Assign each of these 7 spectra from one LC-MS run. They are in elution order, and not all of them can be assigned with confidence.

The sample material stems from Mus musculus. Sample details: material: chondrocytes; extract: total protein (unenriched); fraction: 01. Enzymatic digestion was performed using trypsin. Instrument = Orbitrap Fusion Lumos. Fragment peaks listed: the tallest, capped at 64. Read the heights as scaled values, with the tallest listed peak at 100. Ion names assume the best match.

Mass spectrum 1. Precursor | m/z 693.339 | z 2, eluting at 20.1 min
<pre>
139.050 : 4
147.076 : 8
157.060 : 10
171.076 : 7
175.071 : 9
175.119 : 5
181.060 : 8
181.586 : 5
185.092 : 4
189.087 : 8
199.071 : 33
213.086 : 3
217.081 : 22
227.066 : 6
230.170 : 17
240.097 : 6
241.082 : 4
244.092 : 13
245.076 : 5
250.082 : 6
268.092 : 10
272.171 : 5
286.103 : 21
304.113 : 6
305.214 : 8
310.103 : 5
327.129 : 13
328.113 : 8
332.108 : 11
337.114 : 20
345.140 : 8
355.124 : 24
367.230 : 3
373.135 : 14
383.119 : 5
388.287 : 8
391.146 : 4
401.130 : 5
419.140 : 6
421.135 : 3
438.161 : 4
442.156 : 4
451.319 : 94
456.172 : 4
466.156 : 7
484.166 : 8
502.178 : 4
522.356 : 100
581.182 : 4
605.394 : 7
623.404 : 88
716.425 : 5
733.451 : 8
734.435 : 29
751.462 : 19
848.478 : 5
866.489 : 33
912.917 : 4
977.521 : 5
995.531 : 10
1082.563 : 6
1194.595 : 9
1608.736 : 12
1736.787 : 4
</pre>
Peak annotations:
522.356,y2
451.319,y1
623.404,y3
199.071,b2-H2O
866.489,y5
734.435,y4-NH3
217.081,b2
286.103,b3-H2O
751.462,y4
373.135,b4-H2O
244.092,int DQ
327.129,int DQT-H2O
332.108,int SED
995.531,y6
157.060,int SS-H2O
175.071,int SS
189.087,a2
733.451,y4-H2O
305.214,intact tag
147.076,int SS-CO
345.140,int DQT
605.394,y3-H2O
419.140,int SSED
304.113,b3
227.066,int ED-H2O
1082.563,y7
848.478,y5-H2O
245.076,int ED
977.521,y6-H2O
502.178,b5-H2O
391.146,b4
Peptide call: ESSSEDQTAK[TMTpro] - secure
Intensity explained: 73%; From protein: Protein PRRC2C (Prrc2c, Q3TLH4)

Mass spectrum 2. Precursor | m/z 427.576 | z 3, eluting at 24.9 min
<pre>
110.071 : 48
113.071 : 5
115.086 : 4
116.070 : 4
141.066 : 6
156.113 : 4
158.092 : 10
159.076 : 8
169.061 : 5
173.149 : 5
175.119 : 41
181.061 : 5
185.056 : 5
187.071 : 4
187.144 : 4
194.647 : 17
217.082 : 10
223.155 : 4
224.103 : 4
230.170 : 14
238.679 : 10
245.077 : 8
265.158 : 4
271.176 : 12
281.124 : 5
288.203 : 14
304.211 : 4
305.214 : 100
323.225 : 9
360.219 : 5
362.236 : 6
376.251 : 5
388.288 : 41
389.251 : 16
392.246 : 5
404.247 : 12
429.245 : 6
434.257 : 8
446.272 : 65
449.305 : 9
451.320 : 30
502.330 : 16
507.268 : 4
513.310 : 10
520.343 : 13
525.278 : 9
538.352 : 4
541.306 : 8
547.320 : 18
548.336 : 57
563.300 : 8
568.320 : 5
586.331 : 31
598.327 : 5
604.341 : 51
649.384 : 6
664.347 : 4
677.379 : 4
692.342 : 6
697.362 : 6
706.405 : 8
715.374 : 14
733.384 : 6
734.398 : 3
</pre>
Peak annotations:
305.214,intact tag
446.272,y4
548.336,b2
604.341,y6
175.119,y1
586.331,y6-H2O
547.320,y5
389.251,y3
288.203,y2
715.374,y7-H2O
520.343,a2
271.176,y2-NH3
158.092,y1-NH3
217.082,int DE-CO
159.076,int GT
706.405,a4
245.077,int DE
649.384,a3
733.384,y7
141.066,int GT-H2O
429.245,y4-NH3
169.061,int EG-H2O
187.071,int EG
265.158,y5-H2O²⁺
677.379,b3
734.398,b4
Peptide call: K[TMTpro]DEGTGTLR - probable
Intensity explained: 59%; From protein: Talin-1 (Tln1, P26039)

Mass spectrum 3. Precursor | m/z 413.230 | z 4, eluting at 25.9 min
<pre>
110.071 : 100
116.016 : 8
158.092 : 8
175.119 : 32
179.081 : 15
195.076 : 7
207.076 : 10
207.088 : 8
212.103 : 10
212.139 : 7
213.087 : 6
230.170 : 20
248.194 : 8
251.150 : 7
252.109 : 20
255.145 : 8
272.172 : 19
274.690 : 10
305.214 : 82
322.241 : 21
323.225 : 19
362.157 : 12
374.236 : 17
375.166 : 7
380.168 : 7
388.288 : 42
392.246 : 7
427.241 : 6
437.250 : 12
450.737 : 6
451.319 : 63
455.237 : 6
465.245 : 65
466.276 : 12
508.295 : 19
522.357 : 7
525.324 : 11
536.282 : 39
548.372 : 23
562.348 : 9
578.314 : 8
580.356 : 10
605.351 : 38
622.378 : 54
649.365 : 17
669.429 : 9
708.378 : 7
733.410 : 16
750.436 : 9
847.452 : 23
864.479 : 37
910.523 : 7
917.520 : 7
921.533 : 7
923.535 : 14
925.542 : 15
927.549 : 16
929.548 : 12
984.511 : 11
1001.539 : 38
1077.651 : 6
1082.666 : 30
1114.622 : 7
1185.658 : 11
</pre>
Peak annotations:
110.071,Imm-H
305.214,intact tag
465.245,b1
622.378,y5
536.282,b2
1001.539,y8
605.351,y5-NH3
864.479,y7
175.119,y1
847.452,y7-NH3
252.109,int HN
272.172,y2
649.365,b3
733.410,y6-NH3
437.250,a1
1185.658,y10
984.511,y8-NH3
525.324,y4
750.436,y6
255.145,y2-NH3
158.092,y1-NH3
1114.622,y9
380.168,int HNQ
251.150,int LH
450.737,b5²⁺
Peptide call: [TMTpro]-C[Carbamidomethyl]ALHNQPPRPR - secure
Intensity explained: 56%; From protein: Ubiquitin-like modifier-activating enzyme 1 (Uba1, Q02053); Specificity: one end was not made by the enzyme

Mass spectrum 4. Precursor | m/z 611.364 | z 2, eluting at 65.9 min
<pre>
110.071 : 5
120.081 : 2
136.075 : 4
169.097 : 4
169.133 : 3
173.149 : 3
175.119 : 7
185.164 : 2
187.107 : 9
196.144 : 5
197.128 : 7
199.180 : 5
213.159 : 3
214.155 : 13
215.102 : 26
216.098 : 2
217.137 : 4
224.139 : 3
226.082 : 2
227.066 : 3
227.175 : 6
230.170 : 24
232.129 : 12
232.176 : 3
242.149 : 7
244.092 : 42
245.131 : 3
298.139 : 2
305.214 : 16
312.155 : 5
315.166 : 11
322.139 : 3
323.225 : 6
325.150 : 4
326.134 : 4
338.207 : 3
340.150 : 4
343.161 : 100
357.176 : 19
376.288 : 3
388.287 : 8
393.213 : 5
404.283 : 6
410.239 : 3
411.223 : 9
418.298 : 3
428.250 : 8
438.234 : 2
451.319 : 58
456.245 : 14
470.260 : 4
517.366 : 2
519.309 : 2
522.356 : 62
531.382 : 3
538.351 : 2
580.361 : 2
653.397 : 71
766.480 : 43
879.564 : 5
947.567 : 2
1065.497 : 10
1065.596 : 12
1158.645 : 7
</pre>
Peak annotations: none
Peptide call: not identified

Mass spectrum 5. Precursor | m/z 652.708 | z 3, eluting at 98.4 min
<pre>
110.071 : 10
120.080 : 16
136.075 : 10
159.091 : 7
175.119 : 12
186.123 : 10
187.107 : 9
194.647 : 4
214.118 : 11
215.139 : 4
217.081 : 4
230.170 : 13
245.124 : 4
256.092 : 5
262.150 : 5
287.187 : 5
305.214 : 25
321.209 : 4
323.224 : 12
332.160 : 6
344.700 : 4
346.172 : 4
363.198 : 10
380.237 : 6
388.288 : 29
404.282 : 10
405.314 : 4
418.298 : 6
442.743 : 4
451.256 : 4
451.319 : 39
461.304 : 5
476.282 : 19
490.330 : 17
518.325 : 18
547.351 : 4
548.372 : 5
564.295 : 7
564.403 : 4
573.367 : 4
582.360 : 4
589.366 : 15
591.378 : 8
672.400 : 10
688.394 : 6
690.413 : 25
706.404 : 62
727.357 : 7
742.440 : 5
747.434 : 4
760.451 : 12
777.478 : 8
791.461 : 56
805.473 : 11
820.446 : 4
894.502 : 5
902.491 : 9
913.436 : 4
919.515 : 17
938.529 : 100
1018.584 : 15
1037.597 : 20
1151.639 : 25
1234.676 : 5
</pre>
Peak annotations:
938.529,y8
706.404,b4
791.461,y7
690.413,y6
1151.639,y10
305.214,intact tag
1037.597,y9
476.282,y4
490.330,b2
919.515,b6
120.080,Imm-F
589.366,y5
1018.584,b7
175.119,y1
805.473,b5
214.118,int VN
363.198,y3
186.123,int VN-CO
672.400,y6-H2O
902.491,b6-NH3
591.378,b3
777.478,a5
688.394,b4-H2O
287.187,b3-H2O²⁺
262.150,y2
451.256,b6-H2O²⁺
346.172,y3-NH3
217.081,int TD
215.139,int TI
344.700,b4-H2O²⁺
573.367,b3-H2O
245.124,y2-NH3
405.314,a1
Peptide call: K[TMTpro]GTDVNVFTTILTSR - secure
Intensity explained: 67%; From protein: Annexin A1 (Anxa1, P10107)

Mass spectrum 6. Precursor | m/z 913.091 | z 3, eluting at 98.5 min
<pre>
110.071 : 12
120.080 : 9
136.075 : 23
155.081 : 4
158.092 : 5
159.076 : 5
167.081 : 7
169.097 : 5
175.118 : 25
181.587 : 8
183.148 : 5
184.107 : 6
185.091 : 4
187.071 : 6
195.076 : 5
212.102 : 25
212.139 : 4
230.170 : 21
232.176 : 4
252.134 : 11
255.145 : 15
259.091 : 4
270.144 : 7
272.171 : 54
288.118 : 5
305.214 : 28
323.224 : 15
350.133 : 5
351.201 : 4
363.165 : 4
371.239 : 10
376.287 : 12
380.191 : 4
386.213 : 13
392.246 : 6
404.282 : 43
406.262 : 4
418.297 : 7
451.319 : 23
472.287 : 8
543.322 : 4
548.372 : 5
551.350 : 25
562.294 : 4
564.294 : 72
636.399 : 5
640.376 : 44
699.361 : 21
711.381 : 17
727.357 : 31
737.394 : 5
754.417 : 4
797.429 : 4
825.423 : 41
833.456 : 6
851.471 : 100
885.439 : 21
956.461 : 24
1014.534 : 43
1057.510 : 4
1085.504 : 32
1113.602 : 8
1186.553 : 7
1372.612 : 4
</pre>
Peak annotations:
272.171,y2
404.282,b1
825.423,b4
1085.504,b6
305.214,intact tag
551.350,b2
175.118,y1
956.461,b5
711.381,b3
255.145,y2-NH3
376.287,a1
371.239,y3
120.080,Imm-F
472.287,y4
1186.553,b7
158.092,y1-NH3
288.118,int ETG
1057.510,a6
1372.612,b9
797.429,a4
Peptide call: [TMTpro]-VFC[Carbamidomethyl]NMETGETC[Carbamidomethyl]IN[Deamidated]ASPM[Oxidation]TVPR isolated at M+2 - favoured or [TMTpro]-VFC[Carbamidomethyl]NMETGETC[Carbamidomethyl]INASPM[Oxidation]TVPR isolated at M+3 - outside chance or [TMTpro]-VFC[Carbamidomethyl]NMETGETC[Carbamidomethyl]INASP[Oxidation]MTVPR isolated at M+3 - outside chance
From protein: Collagen alpha-1(III) chain (Col3a1, P08121)

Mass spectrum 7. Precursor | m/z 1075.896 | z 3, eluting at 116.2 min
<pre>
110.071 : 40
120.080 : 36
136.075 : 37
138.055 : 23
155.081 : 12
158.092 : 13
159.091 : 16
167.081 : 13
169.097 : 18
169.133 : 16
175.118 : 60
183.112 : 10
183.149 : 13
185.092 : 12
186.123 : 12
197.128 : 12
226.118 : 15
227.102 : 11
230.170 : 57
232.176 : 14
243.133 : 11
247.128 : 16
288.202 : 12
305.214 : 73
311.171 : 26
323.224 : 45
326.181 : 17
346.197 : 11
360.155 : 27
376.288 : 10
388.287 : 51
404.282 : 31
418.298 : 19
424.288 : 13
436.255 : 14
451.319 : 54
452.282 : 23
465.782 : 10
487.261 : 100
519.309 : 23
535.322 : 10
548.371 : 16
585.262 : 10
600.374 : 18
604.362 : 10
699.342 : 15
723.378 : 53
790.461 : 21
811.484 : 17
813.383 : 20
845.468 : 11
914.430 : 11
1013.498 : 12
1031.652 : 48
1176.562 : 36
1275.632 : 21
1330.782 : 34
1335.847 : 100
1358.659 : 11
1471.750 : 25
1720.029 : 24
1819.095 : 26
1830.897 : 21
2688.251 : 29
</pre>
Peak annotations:
487.261,y5
305.214,intact tag
175.118,y1
1031.652,b3
136.075,Imm-Y
120.080,Imm-F
1176.562,y11
1330.782,b6
360.155,int PFD
1471.750,y14-CH4SO
452.282,b1
1275.632,y12
1830.897,y17-CH4SO
813.383,y8
600.374,b5²⁺
326.181,y3-NH3
699.342,y7
158.092,y1-NH3
424.288,a1
1013.498,y10
914.430,y9
1358.659,y13-CH4SO
845.468,b9²⁺
585.262,y6-NH3
Peptide call: [TMTpro]-FFK[TMTpro]PAMPFDLM[Oxidation]VYVTNPDGSPAR isolated at M+1 - secure
Intensity explained: 43%; From protein: Complement C3 (C3, Q2UVX4)